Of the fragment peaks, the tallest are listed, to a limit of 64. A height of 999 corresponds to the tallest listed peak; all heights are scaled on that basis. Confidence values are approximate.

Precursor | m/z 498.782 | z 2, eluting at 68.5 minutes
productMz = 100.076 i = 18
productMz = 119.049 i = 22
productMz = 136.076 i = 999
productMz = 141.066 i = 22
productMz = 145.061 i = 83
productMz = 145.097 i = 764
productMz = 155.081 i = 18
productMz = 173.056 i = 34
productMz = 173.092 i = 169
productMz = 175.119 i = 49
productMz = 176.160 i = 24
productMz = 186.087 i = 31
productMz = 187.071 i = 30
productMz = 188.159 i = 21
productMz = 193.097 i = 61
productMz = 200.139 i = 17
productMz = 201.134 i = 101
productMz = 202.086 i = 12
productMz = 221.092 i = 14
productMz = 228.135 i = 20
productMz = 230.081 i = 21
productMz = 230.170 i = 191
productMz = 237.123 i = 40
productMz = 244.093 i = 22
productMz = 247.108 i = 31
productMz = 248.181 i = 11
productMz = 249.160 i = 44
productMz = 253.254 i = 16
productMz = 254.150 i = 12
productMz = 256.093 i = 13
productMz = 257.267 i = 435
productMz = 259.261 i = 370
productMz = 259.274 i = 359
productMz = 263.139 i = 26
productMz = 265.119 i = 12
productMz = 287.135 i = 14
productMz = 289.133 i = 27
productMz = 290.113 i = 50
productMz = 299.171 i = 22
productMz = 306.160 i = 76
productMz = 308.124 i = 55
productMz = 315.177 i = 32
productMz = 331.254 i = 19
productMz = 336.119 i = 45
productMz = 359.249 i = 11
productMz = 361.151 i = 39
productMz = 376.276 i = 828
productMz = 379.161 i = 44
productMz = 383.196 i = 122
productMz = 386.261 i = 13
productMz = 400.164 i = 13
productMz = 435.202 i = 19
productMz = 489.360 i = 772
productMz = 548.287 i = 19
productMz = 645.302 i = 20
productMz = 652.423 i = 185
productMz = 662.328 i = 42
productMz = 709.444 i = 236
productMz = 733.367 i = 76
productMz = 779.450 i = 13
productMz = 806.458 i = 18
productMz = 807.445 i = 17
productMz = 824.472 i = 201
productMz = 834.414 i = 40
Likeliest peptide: TADGIYK(+229.16)
ID confidence: 85%
Could also be: TADGYIK(+229.16), 10%
Two adjacent residues could be the other way round.
Modifications: a TMT 6/10/11-plex tag on K7; Formula: C42[13C]4H74N9[15N]O14; Cleavages seen: 4 of 6; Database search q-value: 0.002; From protein: B box-type domain-containing protein (MGAL_10B084306, A0A8B6HLH8); Observed mass: 995.549 Da; Order not shown by the fragments: T1-A2, I5-Y6
Annotated peaks under the best match: 376.276: y1 +K(+229.16) | 652.423: y3 +IY | 709.444: y4 +G | 824.472: y5 +D | 173.092: b2 +TA | 359.249: y1-NH3 | 806.458: y5-H2O | 807.445: y5-NH3 | 155.081: b2-H2O | 145.097: a2 | 145.061: internal-DG-CO | 173.056: internal-DG | 187.071: internal-AD | 244.093: internal-ADG | 136.076: imm Y | 230.170: whole tag

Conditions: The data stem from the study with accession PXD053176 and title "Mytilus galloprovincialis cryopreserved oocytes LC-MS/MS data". This sample is of Mytilus galloprovincialis origin. Experimental condition: material: oocytes; multiplexed conditions: seawater control, DMSO 1.5 M, ethylene glycol 1.5 M, each cryoprotectant with flash freezing or monitored slow freezing; fraction: 1. Digestion of the proteins employed trypsin. The mass spectrometer was LTQ Orbitrap Elite.